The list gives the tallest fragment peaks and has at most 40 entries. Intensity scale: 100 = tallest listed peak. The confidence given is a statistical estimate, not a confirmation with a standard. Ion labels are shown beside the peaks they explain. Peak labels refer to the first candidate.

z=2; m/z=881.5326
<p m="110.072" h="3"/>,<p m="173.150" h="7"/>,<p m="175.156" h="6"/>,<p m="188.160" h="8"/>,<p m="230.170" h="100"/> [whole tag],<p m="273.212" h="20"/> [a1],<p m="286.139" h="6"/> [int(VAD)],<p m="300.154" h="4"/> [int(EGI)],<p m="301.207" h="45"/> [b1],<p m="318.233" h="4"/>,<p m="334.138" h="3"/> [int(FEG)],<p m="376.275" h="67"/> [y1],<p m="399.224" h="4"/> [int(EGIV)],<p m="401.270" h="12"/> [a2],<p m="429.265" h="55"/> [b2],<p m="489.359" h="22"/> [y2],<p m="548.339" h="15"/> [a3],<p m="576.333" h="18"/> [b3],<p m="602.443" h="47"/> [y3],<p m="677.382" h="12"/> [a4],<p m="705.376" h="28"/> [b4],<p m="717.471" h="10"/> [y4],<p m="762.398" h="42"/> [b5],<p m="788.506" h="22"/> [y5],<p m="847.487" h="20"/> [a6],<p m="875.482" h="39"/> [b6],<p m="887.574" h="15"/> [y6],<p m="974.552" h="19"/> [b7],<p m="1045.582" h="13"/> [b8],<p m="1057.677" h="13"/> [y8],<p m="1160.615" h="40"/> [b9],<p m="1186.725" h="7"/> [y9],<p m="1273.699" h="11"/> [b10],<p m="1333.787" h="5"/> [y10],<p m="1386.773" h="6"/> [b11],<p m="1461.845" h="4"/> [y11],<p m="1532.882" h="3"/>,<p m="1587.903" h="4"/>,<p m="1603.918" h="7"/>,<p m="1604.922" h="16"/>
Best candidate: (+229.16)-AQFEGIVADLIK(+229.16)
Confidence: 99%
Modifications: a TMT 6/10/11-plex tag on the N-terminus and a TMT 6/10/11-plex tag on K12; Elemental formula: C76[13C]8H138N16[15N]2O22; Theoretical neutral mass: 1761.0442 Da; Bond coverage: 11 of 11; Protein: Stress-70 protein, mitochondrial (HSPA9, G1SRF7); Residues: 349-360

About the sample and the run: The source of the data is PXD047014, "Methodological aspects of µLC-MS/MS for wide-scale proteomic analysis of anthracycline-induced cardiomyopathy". The sample was obtained from Oryctolagus cuniculus. The sample: strain: New Zealand White; material: left ventricular myocardium; tmt channels: daunorubicin-treated and saline control, 3 animals each. The digestion used trypsin. Which instrument and fragmentation? Q Exactive and HCD.